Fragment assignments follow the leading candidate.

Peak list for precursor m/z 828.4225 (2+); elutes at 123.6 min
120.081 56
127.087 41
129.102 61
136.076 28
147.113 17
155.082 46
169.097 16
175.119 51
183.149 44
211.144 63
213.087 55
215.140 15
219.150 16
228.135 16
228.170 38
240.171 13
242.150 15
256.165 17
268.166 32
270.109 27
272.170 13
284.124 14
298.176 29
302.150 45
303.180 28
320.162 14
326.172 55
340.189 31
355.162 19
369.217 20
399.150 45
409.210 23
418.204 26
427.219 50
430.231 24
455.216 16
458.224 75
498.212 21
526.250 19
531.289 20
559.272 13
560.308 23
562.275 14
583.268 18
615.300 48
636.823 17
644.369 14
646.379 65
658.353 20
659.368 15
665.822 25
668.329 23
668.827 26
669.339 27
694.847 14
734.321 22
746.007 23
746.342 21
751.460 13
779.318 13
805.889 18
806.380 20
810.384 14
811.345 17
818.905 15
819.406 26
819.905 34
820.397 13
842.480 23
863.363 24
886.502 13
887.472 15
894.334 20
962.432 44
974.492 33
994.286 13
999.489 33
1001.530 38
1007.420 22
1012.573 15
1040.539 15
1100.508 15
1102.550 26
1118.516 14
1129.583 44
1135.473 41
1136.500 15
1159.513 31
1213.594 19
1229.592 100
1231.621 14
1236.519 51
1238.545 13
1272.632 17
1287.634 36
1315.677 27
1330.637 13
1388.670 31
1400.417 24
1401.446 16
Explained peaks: y1 175.119 | b2 155.082 | a2 127.087 | y12 1287.634 | parent-NH3^2 819.905 | y9 974.492 | b3 268.166 | y13 1388.670 | y3 303.180 | y4 418.204 | y10 1102.550 | parent-H2O^2 819.406 | y5 531.289 | b4 369.217 | y11-NH3 1213.594 | y8 887.472 | y6 644.369 | y13^2 694.847 | a3 240.171
Leading candidate: GPITGQQSNELLDAGR (confidence 99%)
Monoisotopic mass: 1654.8275 Da | Mass error: +1.8 ppm | Matched intensity: 19% | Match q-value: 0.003 | Specificity: one end was not made by the enzyme

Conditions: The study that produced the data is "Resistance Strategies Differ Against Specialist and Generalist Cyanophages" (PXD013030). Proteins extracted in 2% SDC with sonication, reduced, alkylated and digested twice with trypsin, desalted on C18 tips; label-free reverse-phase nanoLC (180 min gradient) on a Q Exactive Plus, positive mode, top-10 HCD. Sample details: organism: Synechococcus; treatment: cyanophage infection. Proteins were digested with trypsin. Precursor fragmentation: HCD.